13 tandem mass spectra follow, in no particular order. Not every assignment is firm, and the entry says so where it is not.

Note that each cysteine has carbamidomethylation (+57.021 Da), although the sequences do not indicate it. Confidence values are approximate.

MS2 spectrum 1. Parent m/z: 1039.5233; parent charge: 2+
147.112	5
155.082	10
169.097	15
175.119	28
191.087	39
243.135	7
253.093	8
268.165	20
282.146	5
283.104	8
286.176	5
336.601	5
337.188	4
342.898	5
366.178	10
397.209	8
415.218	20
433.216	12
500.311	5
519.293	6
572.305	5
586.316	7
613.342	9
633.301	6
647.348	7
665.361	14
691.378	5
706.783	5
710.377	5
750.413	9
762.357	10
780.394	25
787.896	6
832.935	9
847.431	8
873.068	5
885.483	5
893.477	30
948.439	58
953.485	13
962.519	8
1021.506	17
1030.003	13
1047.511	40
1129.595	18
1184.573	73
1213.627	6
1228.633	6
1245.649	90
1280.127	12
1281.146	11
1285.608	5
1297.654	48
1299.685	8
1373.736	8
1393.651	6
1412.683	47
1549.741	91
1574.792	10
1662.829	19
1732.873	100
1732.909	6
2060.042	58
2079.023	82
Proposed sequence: unidentified

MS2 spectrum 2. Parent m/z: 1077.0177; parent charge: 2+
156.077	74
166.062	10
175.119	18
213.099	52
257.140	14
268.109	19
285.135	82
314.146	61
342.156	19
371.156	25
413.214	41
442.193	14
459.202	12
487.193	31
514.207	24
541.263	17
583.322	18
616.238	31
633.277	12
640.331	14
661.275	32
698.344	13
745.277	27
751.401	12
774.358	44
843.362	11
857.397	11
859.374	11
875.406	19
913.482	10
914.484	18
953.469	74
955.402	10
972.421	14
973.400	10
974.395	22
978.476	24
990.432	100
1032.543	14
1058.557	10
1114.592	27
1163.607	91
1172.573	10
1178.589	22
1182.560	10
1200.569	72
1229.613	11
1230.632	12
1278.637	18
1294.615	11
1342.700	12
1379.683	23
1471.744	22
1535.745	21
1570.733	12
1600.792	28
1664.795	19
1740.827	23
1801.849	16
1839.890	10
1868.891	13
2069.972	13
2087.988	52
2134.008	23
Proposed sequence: no confident match

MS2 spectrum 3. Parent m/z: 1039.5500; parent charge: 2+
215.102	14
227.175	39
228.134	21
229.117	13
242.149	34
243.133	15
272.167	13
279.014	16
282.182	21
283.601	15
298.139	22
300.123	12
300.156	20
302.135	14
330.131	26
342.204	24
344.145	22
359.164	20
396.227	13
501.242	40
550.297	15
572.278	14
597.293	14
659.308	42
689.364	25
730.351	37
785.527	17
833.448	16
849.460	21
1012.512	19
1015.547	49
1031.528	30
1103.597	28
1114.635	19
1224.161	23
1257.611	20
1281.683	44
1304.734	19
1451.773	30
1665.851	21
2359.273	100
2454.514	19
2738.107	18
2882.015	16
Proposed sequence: IDAEVVAWVKEMAPHARR [possible]
Interpreted peaks:
215.102	14	?
227.175	39	?
228.134	21	?
229.117	13	b2
242.149	34	?
243.133	15	?
272.167	13	?
279.014	16	?
282.182	21	?
283.601	15	?
298.139	22	?
300.123	12	?
300.156	20	b3
302.135	14	?
330.131	26	?
342.204	24	?
344.145	22	?
359.164	20	?
396.227	13	?
501.242	40	?
550.297	15	?
572.278	14	?
597.293	14	?
659.308	42	?
689.364	25	?
730.351	37	?
785.527	17	?
833.448	16	?
849.460	21	?
1012.512	19	?
1015.547	49	?
1031.528	30	?
1103.597	28	?
1114.635	19	?
1224.161	23	?
1257.611	20	?
1281.683	44	?
1304.734	19	?
1451.773	30	y12
1665.851	21	?
2359.273	100	?
2454.514	19	?
2738.107	18	?
2882.015	16	?

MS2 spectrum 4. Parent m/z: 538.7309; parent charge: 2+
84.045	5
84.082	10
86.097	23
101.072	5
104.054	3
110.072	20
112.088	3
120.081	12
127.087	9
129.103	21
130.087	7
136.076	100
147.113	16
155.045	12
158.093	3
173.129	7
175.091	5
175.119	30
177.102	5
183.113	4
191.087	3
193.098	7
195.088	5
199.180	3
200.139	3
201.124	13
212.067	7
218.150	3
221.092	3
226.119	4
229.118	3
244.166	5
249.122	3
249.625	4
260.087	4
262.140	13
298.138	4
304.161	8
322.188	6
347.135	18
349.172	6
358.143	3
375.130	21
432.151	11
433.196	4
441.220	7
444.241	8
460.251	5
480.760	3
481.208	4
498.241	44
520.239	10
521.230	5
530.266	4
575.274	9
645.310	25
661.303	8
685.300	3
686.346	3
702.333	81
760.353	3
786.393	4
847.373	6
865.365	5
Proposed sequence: no confident match

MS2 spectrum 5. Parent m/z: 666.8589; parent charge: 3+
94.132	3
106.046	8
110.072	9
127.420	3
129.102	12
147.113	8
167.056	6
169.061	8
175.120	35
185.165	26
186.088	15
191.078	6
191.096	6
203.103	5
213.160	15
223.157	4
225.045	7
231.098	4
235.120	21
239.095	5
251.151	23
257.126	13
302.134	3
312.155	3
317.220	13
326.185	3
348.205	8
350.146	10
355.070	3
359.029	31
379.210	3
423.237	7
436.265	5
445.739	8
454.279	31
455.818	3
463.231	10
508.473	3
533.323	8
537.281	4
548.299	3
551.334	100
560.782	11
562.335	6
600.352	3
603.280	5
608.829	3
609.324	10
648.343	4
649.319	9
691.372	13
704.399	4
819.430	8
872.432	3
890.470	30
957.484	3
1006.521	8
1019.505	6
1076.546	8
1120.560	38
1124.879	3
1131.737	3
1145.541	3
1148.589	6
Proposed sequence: unassigned

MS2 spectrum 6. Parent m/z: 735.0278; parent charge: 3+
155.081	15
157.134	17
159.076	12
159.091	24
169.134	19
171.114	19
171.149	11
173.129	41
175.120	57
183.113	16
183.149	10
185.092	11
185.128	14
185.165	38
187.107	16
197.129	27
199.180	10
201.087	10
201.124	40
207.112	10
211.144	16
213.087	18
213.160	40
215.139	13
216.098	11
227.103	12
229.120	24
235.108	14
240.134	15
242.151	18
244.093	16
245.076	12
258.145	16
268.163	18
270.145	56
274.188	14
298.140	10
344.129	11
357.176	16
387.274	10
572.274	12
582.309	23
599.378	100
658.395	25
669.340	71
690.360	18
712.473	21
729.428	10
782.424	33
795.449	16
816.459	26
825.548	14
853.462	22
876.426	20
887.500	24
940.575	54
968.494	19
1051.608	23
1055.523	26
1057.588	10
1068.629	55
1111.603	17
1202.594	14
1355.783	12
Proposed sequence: no confident match

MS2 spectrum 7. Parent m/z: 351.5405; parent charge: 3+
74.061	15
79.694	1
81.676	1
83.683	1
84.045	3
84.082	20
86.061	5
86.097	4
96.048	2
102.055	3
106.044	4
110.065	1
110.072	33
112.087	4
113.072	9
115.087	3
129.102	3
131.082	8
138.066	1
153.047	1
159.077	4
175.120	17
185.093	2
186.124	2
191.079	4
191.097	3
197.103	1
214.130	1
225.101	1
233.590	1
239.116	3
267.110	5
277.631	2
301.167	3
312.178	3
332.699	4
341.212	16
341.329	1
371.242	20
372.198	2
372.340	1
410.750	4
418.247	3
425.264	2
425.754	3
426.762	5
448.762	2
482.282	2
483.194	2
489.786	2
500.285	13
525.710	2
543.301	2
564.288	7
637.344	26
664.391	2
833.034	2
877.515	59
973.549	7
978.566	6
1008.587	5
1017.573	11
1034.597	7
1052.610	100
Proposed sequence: GTGRPGRPVR [possible]
Interpreted peaks:
74.061	15	imm. T
79.694	1	?
81.676	1	?
83.683	1	?
84.045	3	?
84.082	20	?
86.061	5	?
86.097	4	?
96.048	2	?
102.055	3	?
106.044	4	?
110.065	1	?
110.072	33	?
112.087	4	imm. R-NH3
113.072	9	?
115.087	3	?
129.102	3	?
131.082	8	a2
138.066	1	?
153.047	1	?
159.077	4	b2
175.120	17	y1
185.093	2	?
186.124	2	y3++
191.079	4	?
191.097	3	?
197.103	1	?
214.130	1	?
225.101	1	?
233.590	1	?
239.116	3	?
267.110	5	?
277.631	2	?
301.167	3	?
312.178	3	?
332.699	4	y6-NH3++
341.212	16	y6++
341.329	1	?
371.242	20	y3
372.198	2	b4
372.340	1	?
410.750	4	y7-NH3++
418.247	3	?
425.264	2	?
425.754	3	?
426.762	5	?
448.762	2	?
482.282	2	?
483.194	2	?
489.786	2	y9-NH3++
500.285	13	?
525.710	2	?
543.301	2	?
564.288	7	?
637.344	26	?
664.391	2	y6-NH3
833.034	2	?
877.515	59	y8-NH3
973.549	7	?
978.566	6	y9-NH3
1008.587	5	?
1017.573	11	?
1034.597	7	?
1052.610	100	parent

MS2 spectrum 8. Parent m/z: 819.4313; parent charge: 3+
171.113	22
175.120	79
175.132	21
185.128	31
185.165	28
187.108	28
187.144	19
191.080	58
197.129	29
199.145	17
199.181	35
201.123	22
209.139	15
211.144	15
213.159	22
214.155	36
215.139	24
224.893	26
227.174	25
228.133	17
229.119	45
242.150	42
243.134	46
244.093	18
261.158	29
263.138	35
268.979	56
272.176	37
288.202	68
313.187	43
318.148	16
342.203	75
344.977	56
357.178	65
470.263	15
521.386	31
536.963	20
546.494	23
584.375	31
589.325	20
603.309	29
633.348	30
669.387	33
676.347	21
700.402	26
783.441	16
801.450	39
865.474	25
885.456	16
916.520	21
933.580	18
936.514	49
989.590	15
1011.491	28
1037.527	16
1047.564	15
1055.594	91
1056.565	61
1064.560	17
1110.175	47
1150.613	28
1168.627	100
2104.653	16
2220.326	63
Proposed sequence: no confident match

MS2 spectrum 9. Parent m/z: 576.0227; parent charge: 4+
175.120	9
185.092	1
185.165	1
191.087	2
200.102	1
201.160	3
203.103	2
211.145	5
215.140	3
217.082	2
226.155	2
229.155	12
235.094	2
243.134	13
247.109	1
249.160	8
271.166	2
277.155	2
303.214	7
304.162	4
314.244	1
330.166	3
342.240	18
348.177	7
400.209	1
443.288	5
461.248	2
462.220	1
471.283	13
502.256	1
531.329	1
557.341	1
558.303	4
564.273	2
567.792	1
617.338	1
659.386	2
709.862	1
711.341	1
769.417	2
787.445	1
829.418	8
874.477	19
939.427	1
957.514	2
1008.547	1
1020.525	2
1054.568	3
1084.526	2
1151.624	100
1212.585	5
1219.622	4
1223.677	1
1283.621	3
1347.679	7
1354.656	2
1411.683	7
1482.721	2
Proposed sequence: TTAAGAGMGTAGAAGAPGM(ox)RPPEER [probable]
Elemental formula: C92H153N31O34S2 | Share of listed intensity explained: 15%
Interpreted peaks:
175.120	9	y1
185.092	1	b2-H2O
185.165	1	?
191.087	2	?
200.102	1	?
201.160	3	?
203.103	2	b2
211.145	5	?
215.140	3	?
217.082	2	?
226.155	2	?
229.155	12	?
235.094	2	?
243.134	13	?
247.109	1	?
249.160	8	?
271.166	2	?
277.155	2	?
303.214	7	?
304.162	4	y2
314.244	1	?
330.166	3	?
342.240	18	?
348.177	7	?
400.209	1	?
443.288	5	?
461.248	2	?
462.220	1	?
471.283	13	?
502.256	1	?
531.329	1	?
557.341	1	?
558.303	4	?
564.273	2	?
567.792	1	?
617.338	1	?
659.386	2	?
709.862	1	?
711.341	1	?
769.417	2	?
787.445	1	?
829.418	8	?
874.477	19	?
939.427	1	?
957.514	2	?
1008.547	1	?
1020.525	2	y9-CH4SO
1054.568	3	?
1084.526	2	y9
1151.624	100	?
1212.585	5	y11
1219.622	4	y12-CH4SO
1223.677	1	?
1283.621	3	y12
1347.679	7	y14-CH4SO
1354.656	2	y13
1411.683	7	y14
1482.721	2	y15

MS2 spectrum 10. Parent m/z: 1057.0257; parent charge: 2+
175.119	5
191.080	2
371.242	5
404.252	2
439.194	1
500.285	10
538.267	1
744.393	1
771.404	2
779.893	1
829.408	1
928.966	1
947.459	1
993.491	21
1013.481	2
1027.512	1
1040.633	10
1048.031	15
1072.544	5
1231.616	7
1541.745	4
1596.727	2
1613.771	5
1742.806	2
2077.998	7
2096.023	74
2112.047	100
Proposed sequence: QQAQVPTEPHPERDEPVR [probable]
Elemental formula: C89H141N29O31 | Share of listed intensity explained: 21%
Interpreted peaks:
175.119	5	y1
191.080	2	?
371.242	5	y3
404.252	2	?
439.194	1	b4-NH3
500.285	10	y4
538.267	1	b5-NH3
744.393	1	?
771.404	2	y6
779.893	1	y13++
829.408	1	y14++
928.966	1	y16++
947.459	1	?
993.491	21	?
1013.481	2	?
1027.512	1	?
1040.633	10	?
1048.031	15	parent-H2O++
1072.544	5	?
1231.616	7	y10
1541.745	4	y13-NH3
1596.727	2	b14-NH3
1613.771	5	b14
1742.806	2	b15
2077.998	7	?
2096.023	74	?
2112.047	100	?

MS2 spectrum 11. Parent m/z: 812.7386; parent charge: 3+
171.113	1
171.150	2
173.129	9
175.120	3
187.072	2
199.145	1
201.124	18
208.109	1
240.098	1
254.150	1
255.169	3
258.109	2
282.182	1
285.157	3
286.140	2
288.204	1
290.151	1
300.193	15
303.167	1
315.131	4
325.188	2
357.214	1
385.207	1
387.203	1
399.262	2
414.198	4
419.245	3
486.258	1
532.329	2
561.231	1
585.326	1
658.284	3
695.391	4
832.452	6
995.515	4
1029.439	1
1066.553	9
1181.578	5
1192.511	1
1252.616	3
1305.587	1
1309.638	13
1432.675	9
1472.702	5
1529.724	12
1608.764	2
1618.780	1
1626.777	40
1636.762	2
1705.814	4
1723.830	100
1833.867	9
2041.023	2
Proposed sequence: SLVVGEQPPGYGADAYHYILMR [confident]
Elemental formula: C111H166N28O32S | Share of listed intensity explained: 88%
Interpreted peaks:
171.113	1	?
171.150	2	int. VV-CO
173.129	9	a2
175.120	3	y1
187.072	2	int. GE
199.145	1	int. VV
201.124	18	b2
208.109	1	?
240.098	1	int. EQ-H2O
254.150	1	?
255.169	3	?
258.109	2	int. EQ
282.182	1	b3-H2O
285.157	3	?
286.140	2	int. VGE
288.204	1	?
290.151	1	?
300.193	15	b3
303.167	1	?
315.131	4	int. GEQ
325.188	2	?
357.214	1	?
385.207	1	int. VVGE
387.203	1	?
399.262	2	b4
414.198	4	int. VGEQ
419.245	3	y3
486.258	1	?
532.329	2	y4
561.231	1	int. PGYGAD
585.326	1	b6
658.284	3	?
695.391	4	y5
832.452	6	y6
995.515	4	y7
1029.439	1	?
1066.553	9	y8
1181.578	5	y9
1192.511	1	?
1252.616	3	y10
1305.587	1	?
1309.638	13	y11
1432.675	9	?
1472.702	5	y12
1529.724	12	y13
1608.764	2	y14-H2O
1618.780	1	?
1626.777	40	y14
1636.762	2	?
1705.814	4	y15-H2O
1723.830	100	y15
1833.867	9	y16-H2O
2041.023	2	?

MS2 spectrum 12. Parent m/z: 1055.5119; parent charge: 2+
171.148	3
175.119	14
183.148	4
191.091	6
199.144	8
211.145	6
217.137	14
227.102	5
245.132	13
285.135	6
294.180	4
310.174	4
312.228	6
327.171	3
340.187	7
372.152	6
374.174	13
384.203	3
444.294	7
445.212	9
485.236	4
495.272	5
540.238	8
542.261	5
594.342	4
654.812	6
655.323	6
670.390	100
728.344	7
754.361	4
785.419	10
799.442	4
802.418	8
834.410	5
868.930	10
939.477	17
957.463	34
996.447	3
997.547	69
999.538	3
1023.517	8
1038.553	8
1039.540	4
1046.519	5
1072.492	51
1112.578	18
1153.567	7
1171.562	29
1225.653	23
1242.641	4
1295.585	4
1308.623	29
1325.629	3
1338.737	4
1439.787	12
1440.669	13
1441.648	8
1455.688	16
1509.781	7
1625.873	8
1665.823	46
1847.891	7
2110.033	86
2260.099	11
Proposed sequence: VVLLDGAFHEVDSSEM(ox)AFK [possible]
Interpreted peaks:
171.148	3	a2
175.119	14	?
183.148	4	?
191.091	6	?
199.144	8	b2
211.145	6	?
217.137	14	?
227.102	5	?
245.132	13	?
285.135	6	?
294.180	4	y2
310.174	4	?
312.228	6	b3
327.171	3	?
340.187	7	?
372.152	6	?
374.174	13	?
384.203	3	?
444.294	7	?
445.212	9	?
485.236	4	?
495.272	5	?
540.238	8	?
542.261	5	?
594.342	4	?
654.812	6	?
655.323	6	?
670.390	100	?
728.344	7	?
754.361	4	?
785.419	10	?
799.442	4	?
802.418	8	?
834.410	5	?
868.930	10	?
939.477	17	?
957.463	34	?
996.447	3	?
997.547	69	?
999.538	3	?
1023.517	8	parent-CH4SO++
1038.553	8	?
1039.540	4	?
1046.519	5	parent-H2O++
1072.492	51	?
1112.578	18	?
1153.567	7	?
1171.562	29	?
1225.653	23	?
1242.641	4	?
1295.585	4	?
1308.623	29	?
1325.629	3	?
1338.737	4	?
1439.787	12	?
1440.669	13	?
1441.648	8	?
1455.688	16	?
1509.781	7	?
1625.873	8	?
1665.823	46	?
1847.891	7	y17-CH4SO
2110.033	86	?
2260.099	11	?

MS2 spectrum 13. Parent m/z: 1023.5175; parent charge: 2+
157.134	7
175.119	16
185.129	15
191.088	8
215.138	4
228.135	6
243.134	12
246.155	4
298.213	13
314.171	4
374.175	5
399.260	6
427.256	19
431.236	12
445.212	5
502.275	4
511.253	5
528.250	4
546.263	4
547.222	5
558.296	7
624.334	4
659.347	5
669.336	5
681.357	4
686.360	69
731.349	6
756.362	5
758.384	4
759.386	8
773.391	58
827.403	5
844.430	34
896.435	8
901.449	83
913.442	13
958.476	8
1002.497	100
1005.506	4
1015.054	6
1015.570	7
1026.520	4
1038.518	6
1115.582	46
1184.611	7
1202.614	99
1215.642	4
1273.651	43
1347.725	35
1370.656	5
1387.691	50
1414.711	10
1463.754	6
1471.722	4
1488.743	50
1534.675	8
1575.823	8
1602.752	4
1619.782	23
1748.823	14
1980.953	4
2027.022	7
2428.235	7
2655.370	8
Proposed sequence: ALIEMTNASLTGASPSAGGAAR [confident]
Elemental formula: C84H144N26O31S | Share of listed intensity explained: 79%
Interpreted peaks:
157.134	7	a2
175.119	16	y1
185.129	15	b2
191.088	8	?
215.138	4	int. LT
228.135	6	?
243.134	12	int. IE
246.155	4	y2
298.213	13	b3
314.171	4	?
374.175	5	int. IEM
399.260	6	a4
427.256	19	b4
431.236	12	y5
445.212	5	?
502.275	4	y6
511.253	5	?
528.250	4	?
546.263	4	?
547.222	5	?
558.296	7	b5
624.334	4	?
659.347	5	b6
669.336	5	y8-NH3
681.357	4	?
686.360	69	y8
731.349	6	?
756.362	5	b7-NH3
758.384	4	?
759.386	8	?
773.391	58	b7
827.403	5	b8-NH3
844.430	34	b8
896.435	8	?
901.449	83	y11
913.442	13	b9-H2O
958.476	8	?
1002.497	100	y12
1005.506	4	?
1015.054	6	?
1015.570	7	?
1026.520	4	?
1038.518	6	?
1115.582	46	y13
1184.611	7	?
1202.614	99	b12
1215.642	4	?
1273.651	43	b13
1347.725	35	?
1370.656	5	?
1387.691	50	y16
1414.711	10	?
1463.754	6	?
1471.722	4	y17-NH3
1488.743	50	y17
1534.675	8	?
1575.823	8	?
1602.752	4	y18-NH3
1619.782	23	y18
1748.823	14	y19
1980.953	4	?
2027.022	7	?
2428.235	7	?
2655.370	8	?

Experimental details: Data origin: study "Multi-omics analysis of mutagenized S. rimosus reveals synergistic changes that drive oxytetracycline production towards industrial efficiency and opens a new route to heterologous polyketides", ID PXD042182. The sample comes from Streptomyces rimosus subsp. rimosus. Enzyme used for proteolysis: trypsin. Analysis was carried out on Q Exactive HF. The software merged each recognised isotope cluster into one peak at charge 1.